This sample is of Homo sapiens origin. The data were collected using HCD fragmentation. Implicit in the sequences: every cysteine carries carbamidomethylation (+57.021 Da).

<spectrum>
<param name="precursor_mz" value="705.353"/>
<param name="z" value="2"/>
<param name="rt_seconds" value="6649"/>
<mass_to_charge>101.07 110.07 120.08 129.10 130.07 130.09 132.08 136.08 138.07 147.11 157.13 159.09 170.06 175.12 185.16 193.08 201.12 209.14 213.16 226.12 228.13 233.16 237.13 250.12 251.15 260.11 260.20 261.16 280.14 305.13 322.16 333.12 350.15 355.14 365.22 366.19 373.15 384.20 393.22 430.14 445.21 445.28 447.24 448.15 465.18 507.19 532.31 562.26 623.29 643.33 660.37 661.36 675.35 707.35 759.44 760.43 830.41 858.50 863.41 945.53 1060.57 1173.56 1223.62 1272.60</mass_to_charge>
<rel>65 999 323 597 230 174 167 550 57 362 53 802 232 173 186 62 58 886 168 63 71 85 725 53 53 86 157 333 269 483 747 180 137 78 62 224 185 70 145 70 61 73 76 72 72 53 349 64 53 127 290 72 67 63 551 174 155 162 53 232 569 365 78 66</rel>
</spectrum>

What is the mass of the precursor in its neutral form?
The expression (m/z − 1.00728) × 2 evaluates to 1408.691 Da.

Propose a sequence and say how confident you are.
{"WYDSVVQSGQLK": "highly likely, 90%"}

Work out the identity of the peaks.
147.11  y1
260.20  y2
445.28  y4
532.31  y5
660.37  y6
759.44  y7
858.50  y8
945.53  y9
1060.57  y10
1223.62  y11
350.15  b2
465.18  b3
129.10  y1-H2O
130.09  y1-NH3
643.33  y6-NH3
322.16  a2
101.07  immonium Q
136.08  immonium Y
159.09  immonium W
Likely co-fragmented peptide: HVFYSTIDWNK (2+, m/z 705.35): b2 237.13, b3 384.20, y3 447.24, y4 562.26, y9 1173.56